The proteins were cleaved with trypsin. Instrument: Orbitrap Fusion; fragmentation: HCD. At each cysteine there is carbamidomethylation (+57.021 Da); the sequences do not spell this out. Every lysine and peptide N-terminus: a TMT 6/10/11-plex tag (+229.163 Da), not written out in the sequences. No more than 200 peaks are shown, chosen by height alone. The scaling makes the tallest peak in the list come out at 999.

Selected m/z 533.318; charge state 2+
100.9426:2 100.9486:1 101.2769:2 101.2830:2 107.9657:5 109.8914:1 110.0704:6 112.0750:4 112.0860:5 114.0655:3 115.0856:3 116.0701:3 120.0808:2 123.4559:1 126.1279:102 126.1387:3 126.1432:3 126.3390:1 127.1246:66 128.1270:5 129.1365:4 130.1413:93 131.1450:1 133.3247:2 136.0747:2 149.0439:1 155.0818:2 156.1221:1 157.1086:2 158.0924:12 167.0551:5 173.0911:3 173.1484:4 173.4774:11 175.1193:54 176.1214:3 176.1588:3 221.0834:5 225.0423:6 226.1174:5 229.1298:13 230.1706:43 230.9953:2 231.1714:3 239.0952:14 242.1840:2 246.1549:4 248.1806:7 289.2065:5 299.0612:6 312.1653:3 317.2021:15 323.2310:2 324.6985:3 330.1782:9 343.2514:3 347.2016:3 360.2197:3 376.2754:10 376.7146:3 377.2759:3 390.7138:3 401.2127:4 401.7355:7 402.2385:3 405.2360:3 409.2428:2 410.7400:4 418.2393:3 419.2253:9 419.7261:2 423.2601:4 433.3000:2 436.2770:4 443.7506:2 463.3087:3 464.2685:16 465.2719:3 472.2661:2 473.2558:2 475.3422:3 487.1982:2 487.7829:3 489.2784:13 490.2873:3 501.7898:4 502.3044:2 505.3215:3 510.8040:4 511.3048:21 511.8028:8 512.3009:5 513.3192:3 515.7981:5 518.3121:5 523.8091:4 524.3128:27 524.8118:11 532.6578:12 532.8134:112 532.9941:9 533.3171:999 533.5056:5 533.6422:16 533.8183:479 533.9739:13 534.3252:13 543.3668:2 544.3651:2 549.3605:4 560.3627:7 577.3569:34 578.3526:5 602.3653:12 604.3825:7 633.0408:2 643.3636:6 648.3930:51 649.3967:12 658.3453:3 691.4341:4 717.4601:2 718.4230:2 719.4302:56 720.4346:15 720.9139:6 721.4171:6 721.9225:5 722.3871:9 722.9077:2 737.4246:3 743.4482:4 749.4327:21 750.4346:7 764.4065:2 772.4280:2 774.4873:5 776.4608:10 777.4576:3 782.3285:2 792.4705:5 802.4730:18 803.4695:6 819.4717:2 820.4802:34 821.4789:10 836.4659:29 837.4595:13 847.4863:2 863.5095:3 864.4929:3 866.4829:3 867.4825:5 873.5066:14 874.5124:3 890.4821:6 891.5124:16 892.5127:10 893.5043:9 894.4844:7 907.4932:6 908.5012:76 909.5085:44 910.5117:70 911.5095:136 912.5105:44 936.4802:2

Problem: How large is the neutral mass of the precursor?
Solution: That works out to 1064.621 Da: (m/z − 1.00728) × 2.

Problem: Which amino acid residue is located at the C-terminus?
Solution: Arginine, symbol R.

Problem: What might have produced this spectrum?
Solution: SFLAATAR [0.99]

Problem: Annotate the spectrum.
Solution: 112.0860 -> immonium R-NH3, 120.0808 -> immonium F, 126.1279 -> reporter, 127.1246 -> reporter, 128.1270 -> reporter, 129.1365 -> reporter, 130.1413 -> reporter, 131.1450 -> reporter, 157.1086 -> y1-H2O, 158.0924 -> y1-NH3, 175.1193 -> y1, 176.1214 -> y1 M+1, 229.1298 -> y2-NH3, 230.1706 -> cleaved tag, 231.1714 -> cleaved tag M+1, 246.1549 -> y2, 289.2065 -> a1, 317.2021 -> b1, 330.1782 -> y3-NH3, 347.2016 -> y3, 401.2127 -> y4-NH3, 418.2393 -> y4, 436.2770 -> a2, 464.2685 -> b2, 465.2719 -> b2 M+1, 489.2784 -> y5, 524.3128 -> precursor-H2O²⁺, 524.8118 -> precursor-H2O²⁺ M+1, 533.3171 -> precursor²⁺, 533.8183 -> precursor²⁺ M+1, 534.3252 -> precursor²⁺ M+2, 549.3605 -> a3, 577.3569 -> b3, 602.3653 -> y6, 648.3930 -> b4, 649.3967 -> b4 M+1, 691.4341 -> a5, 719.4302 -> b5, 720.4346 -> b5 M+1, 749.4327 -> y7, 750.4346 -> y7 M+1, 802.4730 -> b6-H2O, 803.4695 -> b6-H2O M+1, 820.4802 -> b6, 821.4789 -> b6 M+1, 873.5066 -> b7-H2O, 874.5124 -> b7-H2O M+1, 891.5124 -> b7, 892.5127 -> b7 M+1

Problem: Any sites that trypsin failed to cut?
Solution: Missed sites: 0.